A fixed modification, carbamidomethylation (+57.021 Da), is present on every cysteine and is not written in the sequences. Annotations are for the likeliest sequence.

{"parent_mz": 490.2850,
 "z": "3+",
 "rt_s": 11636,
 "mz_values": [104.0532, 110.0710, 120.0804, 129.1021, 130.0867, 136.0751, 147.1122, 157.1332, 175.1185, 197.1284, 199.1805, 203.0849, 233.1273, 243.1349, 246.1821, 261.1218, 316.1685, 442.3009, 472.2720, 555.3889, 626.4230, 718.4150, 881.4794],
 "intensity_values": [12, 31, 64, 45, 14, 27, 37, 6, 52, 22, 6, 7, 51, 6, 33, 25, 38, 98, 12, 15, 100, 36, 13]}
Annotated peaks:
- 147.1122: y1 +K
- 246.1821: y2 +V
- 442.3009: y4 +PV
- 555.3889: y5 +L
- 626.4230: y6 +A
- 203.0849: b2 +MA
- 316.1685: b3 +L
- 129.1021: y1-H2O
- 130.0867: y1-NH3
- 197.1284: internal-PV
- 243.1349: internal-LE
- 104.0532: imm M
Proposed peptide: MALLEADVALPVVK - secure, 99%
Modified residues: none | Chemical formula: C67H117N15O19S | Theoretical neutral mass: 1467.8371 Da | Error: -2.7 ppm | Matched intensity: 57% | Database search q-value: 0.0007 | From protein: Signal recognition particle protein (ffh, Q88MV7) | Protein positions: 36-49

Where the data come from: This sample is of Pseudomonas putida KT2440 origin. Recorded for this sample: strain: PaW85 (KT2440 isogenic); material: whole cells; genotype: wild type; medium: M9 glucose + casamino acids; time: mid-log phase. Digestion enzyme: trypsin. Mass spectrometer: LTQ Orbitrap XL.